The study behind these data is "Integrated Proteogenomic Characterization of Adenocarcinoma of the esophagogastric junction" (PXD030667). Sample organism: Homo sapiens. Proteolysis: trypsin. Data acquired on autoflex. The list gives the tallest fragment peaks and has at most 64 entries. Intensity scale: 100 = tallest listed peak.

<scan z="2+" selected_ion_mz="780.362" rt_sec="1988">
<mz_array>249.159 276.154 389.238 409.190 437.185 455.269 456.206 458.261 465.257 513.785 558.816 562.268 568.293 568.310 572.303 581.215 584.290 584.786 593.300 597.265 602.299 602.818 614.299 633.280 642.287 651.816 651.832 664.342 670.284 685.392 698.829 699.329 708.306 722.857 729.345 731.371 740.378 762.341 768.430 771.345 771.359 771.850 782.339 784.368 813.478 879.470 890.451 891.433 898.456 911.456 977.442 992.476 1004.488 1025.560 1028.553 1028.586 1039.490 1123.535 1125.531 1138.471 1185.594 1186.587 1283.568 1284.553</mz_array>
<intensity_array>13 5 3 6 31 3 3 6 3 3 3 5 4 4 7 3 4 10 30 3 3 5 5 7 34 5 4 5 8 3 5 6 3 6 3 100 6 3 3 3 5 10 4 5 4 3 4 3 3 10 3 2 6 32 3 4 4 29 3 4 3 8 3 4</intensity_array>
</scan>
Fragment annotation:
- y2, 276.154
- y3, 389.238
- y5, 670.284
- y7, 911.456
- y9, 1123.535
- y9(2+), 562.268
- y10, 1283.568
- y10(2+), 642.287
- y11(2+), 698.829
- b3, 437.185
- b8, 1004.488
- y4-H3PO4, 458.261
- y5-H3PO4, 572.303
- y6-H3PO4, 685.392
- y7-H3PO4, 813.478
- y9-H3PO4, 1025.560
- y10-H3PO4, 1185.594
- y10-H3PO4(2+), 593.300
- y10-H2O(2+), 633.280
- b10-H3PO4, 1186.587
- a2, 249.159
- a3, 409.190
- parent-H3PO4(2+), 731.371
- parent-H2O(2+), 771.359
- parent-NH3(2+), 771.850
- int(PDKIN), 568.310
- y11(2+)+i, 699.329
Top hit: YIC(cam)PDKINS(ph)IEK
Certainty: 99%
Modified residues: carbamidomethylation on C3 and phosphorylation on S9; Theoretical neutral mass: 1558.7102 Da; Matched intensity: 73%; Bonds covered: 8 of 11; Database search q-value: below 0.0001; From protein: E3 ubiquitin-protein ligase DTX3L (DTX3L, Q8TDB6); Taxon: Homo sapiens; Residues the ladder does not order: P4-D5, K6-I7, E11-K12